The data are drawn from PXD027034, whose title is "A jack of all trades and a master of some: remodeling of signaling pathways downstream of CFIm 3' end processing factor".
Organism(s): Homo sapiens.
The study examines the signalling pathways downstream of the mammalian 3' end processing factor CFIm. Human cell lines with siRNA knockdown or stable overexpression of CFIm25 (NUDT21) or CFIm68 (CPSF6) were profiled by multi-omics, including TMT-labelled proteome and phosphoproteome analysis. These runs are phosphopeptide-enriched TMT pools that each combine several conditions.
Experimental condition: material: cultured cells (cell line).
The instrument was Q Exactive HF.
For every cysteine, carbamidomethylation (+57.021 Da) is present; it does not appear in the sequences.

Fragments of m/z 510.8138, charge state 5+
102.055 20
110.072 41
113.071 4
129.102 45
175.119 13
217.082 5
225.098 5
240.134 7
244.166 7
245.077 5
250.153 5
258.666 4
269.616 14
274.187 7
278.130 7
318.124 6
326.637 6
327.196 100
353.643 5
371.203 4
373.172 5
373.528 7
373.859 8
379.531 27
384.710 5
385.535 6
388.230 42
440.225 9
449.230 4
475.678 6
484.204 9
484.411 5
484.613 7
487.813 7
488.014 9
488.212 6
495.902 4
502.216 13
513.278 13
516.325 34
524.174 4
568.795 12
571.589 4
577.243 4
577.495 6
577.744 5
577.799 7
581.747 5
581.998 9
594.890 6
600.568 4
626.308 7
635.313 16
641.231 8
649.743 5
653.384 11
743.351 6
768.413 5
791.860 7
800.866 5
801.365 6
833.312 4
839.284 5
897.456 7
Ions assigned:
175.119	y1 +R
274.187	y2 +V
388.230	y3 +N
516.325	y4 +K
258.666	y4^2
653.384	y5 +H
327.196	y5^2
768.413	y6 +D
384.710	y6^2
897.456	y7 +E
449.230	y7^2
513.278	y8^2 +K
577.799	y9^2 +E
385.535	y9^3
635.313	y10^2 +D
743.351	y12^2 +SE
495.902	y12^3
800.866	y13^2 +D
371.203	y3-17
250.153	y4-17^2
440.225	y7-18^2
568.795	y9-18^2
626.308	y10-18^2
791.860	y13-18^2
326.637	b6-98^2
524.174	b9-18^2
649.743	b12-98^2
217.082	int(SE)
225.098	int(SH)
245.077	int(ED)
373.172	int(DEK)
502.216	int(EDEK)
102.055	E immonium
110.072	H immonium
801.365	y13^2 M+1
Proposed peptides:
1. KDDSHS[Phospho]AEDSEDEKEDHKNVR (tentative, 55%)
2. KDDS[Phospho]HSAEDSEDEKEDHKNVR (tentative, 45%)
Too few site-determining ions to place the modification firmly.
Organism: Homo sapiens
Neutral mass: 2549.033 Da